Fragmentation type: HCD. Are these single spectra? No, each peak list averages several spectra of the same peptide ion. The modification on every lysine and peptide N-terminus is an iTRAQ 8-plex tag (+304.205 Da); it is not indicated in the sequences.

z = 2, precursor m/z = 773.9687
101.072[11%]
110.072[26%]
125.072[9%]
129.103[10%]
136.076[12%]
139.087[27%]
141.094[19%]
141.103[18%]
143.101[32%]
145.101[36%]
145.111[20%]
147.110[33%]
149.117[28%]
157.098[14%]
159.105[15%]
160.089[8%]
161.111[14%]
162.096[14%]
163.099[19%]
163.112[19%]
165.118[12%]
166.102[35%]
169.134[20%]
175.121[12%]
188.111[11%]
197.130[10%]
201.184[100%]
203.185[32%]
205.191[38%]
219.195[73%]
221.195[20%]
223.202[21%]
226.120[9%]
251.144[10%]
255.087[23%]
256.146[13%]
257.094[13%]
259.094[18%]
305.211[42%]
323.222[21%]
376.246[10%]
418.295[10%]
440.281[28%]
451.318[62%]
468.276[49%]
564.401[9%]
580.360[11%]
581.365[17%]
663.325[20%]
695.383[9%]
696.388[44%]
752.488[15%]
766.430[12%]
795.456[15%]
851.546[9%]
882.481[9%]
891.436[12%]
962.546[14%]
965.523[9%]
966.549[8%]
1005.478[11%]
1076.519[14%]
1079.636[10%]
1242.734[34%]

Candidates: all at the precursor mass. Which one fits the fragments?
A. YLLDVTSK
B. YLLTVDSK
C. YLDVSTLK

Answer: C
The b and y ions that match come to 5 for A, 5 for B and 11 for C.

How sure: 0.99
Peak annotations:
mz,ion
451.318,y1
468.276,b1
696.388,b3
305.211,cleaved tag
440.281,a1
581.365,b2
752.488,y4
795.456,b4
136.076,immonium Y
1079.636,y7
851.546,y5
965.523,b6-H2O
882.481,b5
564.401,y2
966.549,y6